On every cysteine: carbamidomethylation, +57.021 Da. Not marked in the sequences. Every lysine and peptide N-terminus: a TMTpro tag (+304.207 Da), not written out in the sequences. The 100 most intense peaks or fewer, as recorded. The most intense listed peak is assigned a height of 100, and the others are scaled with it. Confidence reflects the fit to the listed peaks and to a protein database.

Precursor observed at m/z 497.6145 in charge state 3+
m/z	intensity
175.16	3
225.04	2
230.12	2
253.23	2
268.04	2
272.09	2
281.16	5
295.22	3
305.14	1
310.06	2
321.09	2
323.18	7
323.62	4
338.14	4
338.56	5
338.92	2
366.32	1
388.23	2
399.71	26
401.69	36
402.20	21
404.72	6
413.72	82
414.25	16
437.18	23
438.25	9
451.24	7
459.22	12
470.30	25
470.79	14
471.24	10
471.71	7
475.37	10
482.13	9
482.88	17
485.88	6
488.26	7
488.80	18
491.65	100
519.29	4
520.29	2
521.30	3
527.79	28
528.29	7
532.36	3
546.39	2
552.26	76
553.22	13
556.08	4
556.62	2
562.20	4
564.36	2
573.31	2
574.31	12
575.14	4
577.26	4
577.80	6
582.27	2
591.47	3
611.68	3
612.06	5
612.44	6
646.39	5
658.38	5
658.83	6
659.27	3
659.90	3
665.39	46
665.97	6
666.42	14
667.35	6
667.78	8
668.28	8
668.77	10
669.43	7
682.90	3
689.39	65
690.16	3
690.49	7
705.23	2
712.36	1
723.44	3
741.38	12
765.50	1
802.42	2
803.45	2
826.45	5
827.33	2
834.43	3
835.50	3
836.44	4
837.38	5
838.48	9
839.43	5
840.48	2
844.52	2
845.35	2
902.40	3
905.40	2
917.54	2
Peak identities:
175.16: y1
338.14: y2
437.18: y3
552.26: y4
665.39: y5
802.42: y6
401.69: y6^2
459.22: y7^2
475.37: b2
574.31: b3
689.39: b4
826.45: b5
413.72: b5^2
470.30: b6^2
527.79: b7^2
658.83: b9^2
546.39: a3
491.65: p-H2O^3
438.25: y3 isotope
553.22: y4 isotope
575.14: b3 isotope
827.33: b5 isotope
Call: LGVDHIDVYR (confidence 0.99)
Modifications: only the fixed ones; Cleavages seen: 8 of 9; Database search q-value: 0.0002

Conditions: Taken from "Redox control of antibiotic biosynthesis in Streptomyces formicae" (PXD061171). Sample species: Streptomyces formicae. Sample details: material: whole-cell biomass; medium: SFM agar; time: 5 days growth. For digestion, trypsin was used. Instrument: Orbitrap Eclipse (fragmentation by CID). MS2 resolution: low (0.5 m/z tolerance).